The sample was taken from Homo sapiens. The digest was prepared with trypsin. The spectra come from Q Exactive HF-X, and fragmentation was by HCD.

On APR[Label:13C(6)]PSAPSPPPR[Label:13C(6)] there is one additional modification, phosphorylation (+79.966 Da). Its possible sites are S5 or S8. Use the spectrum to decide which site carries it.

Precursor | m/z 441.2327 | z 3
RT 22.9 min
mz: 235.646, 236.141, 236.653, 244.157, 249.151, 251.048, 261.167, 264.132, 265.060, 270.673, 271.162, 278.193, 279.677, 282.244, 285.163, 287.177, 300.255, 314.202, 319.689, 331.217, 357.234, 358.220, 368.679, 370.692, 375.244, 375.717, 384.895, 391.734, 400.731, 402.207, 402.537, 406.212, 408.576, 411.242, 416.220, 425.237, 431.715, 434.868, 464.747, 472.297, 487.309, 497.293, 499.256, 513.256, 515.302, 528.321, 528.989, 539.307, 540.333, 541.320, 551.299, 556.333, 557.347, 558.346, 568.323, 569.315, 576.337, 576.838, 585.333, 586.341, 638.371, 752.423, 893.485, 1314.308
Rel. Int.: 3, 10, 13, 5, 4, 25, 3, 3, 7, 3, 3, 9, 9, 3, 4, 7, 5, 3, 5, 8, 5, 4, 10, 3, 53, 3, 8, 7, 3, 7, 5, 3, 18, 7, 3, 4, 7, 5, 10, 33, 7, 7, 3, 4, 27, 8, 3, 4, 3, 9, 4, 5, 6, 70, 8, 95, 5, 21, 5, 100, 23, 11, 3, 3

APR[Label:13C(6)]PSAPS[Phospho]PPPR[Label:13C(6)], modified at S8. y6++ at 368.679, b5 at 515.302 and b6 at 586.341: consistent with S8, not with S5.

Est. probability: 99%
Peaks accounted for: y2 278.19; y3 375.24; y4 472.30; y4++ 236.65; y6++ 368.68; b3 331.22; b5 515.30; b6 586.34; y2-NH3 261.17; y3-H2O 357.23; y3-NH3 358.22; y5-H3PO4 541.32; y5-H3PO4++ 271.16; y6-H3PO4 638.37; y6-H3PO4++ 319.69; y9-H3PO4 893.49; y11-H3PO4++ 576.84; b4-NH3 411.24; b5-H2O 497.29; b5-H2O++ 249.15; b6-NH3 569.32; b6-NH3++ 285.16; b9-H3PO4++ 425.24; a5 487.31; a6 558.35; precursor-H3PO4+++ 408.58; internal PS[Phospho] 265.06